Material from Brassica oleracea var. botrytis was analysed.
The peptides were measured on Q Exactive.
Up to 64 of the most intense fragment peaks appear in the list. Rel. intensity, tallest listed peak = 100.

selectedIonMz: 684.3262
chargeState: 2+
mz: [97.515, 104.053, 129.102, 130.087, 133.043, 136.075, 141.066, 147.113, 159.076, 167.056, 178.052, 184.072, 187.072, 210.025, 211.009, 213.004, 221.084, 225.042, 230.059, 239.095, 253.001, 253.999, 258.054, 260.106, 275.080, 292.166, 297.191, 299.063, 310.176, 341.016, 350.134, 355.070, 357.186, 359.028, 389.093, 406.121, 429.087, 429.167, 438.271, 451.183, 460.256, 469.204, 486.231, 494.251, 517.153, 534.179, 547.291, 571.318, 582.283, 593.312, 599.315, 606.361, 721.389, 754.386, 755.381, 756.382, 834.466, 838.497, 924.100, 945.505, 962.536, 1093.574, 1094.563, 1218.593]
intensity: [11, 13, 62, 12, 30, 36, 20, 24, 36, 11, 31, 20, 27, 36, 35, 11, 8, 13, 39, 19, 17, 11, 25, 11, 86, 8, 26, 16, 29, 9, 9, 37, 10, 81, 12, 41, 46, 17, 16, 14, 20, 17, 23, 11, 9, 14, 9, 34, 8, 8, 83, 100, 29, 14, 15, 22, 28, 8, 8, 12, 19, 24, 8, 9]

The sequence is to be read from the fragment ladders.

Converting the precursor at m/z 684.3262 (2+) to neutral mass gives 1366.638 Da.

Series: y; read from: C-terminus; start: water plus a proton (19.018):
y1 147.113: +128.095 = K
y2 310.176: +163.063 = Y
y3 438.271: +128.095 = K
y5 606.361: +168.090 = maybe A + P; order not shown
y6 721.389: +115.028 = D
y7 834.466: +113.077 = L/I
y8 962.536: +128.070 = Q
y9 1093.574: +131.038 = M
Last y ion to MH+: 274.07 = maybe C(+57.02) + N; order not shown

b series, N-terminal residue first, counted from a proton (1.007):
b2 275.080: +274.073 = maybe C(+57.02) + N; order not shown
b3 406.121: +131.041 = M
b4 534.179: +128.058 = Q

Putting the steps together: (274.073 Da)MQLD(168.090 Da)KYK. This is not a full sequence. Read L as L or I.

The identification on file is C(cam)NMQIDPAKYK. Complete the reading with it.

274.073: C(cam)N, 274.074 by calculation
168.090: PA, 168.090 by calculation
Total: 1366.637 Da calculated, 1366.638 Da from the precursor.

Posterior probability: 99%
Fragment ions: 104.053 = M immonium | 129.102 = y_1-18 | 130.087 = y_1-17 | 133.043 = a_1 | 136.075 = Y immonium | 147.113 = y_1 | 258.054 = b_2-17 | 275.080 = b_2 | 292.166 = y_2-18 | 297.191 = internal PAK | 310.176 = y_2 | 389.093 = b_3-17 | 406.121 = b_3 | 438.271 = y_3 | 460.256 = internal PAKY | 517.153 = b_4-17 | 534.179 = b_4 | 547.291 = y_9(2+) | 606.361 = y_5 | 721.389 = y_6 | 834.466 = y_7 | 945.505 = y_8-17 | 962.536 = y_8 | 1093.574 = y_9 | 1094.563 = y_9 13C